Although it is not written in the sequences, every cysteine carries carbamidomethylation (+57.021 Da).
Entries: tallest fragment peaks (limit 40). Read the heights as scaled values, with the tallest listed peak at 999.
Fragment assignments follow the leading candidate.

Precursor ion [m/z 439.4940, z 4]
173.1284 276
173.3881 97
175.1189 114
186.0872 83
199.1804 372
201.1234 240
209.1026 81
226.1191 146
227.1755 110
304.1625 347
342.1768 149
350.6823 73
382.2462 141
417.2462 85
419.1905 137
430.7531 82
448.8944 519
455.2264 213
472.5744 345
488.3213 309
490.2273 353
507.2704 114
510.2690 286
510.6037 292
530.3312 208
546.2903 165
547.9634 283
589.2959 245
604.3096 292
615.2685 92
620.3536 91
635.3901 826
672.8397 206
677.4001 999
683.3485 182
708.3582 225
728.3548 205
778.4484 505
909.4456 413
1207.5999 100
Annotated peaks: 175.1189 [y1 +R]; 304.1625 [y2 +E]; 417.2462 [y3 +L]; 546.2903 [y4 +E]; 683.3485 [y5 +H]; 342.1768 [y5^2+]; 909.4456 [y7 +PE]; 455.2264 [y7^2+]; 1207.5999 [y10 +GQL]; 604.3096 [y10^2+]; 672.8397 [y11^2+ +H]; 448.8944 [y11^3+]; 708.3582 [y12^2+ +A]; 472.5744 [y12^3+]; 510.2690 [y13^3+ +I]; 547.9634 [y14^3+ +L]; 227.1755 [b2 +IL]; 199.1804 [a2]; 186.0872 [internal-GQ]; 209.1026 [internal-AH]; 510.6037 [y13^3+ iso1]
Hits:
* ILIAHGQLPEHELER | almost certain
Modifications: none; Molecular formula: C78H127N23O23; Monoisotopic mass: 1753.9475 Da; Precursor error: -0.4 ppm; Bond coverage: 11 of 14; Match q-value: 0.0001; Species: Ferrimicrobium acidiphilum; Precursor neutral mass: 1753.947 Da

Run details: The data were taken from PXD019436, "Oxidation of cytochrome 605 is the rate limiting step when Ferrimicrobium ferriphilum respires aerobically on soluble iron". Organism of origin: Ferrimicrobium acidiphilum DSM 19497. Experimental condition: run type: fraction series; strain: DSM 19497; material: cells; fraction: basic reverse phase fraction 09. The protease here was trypsin. Data were collected with HCD fragmentation on Orbitrap Fusion.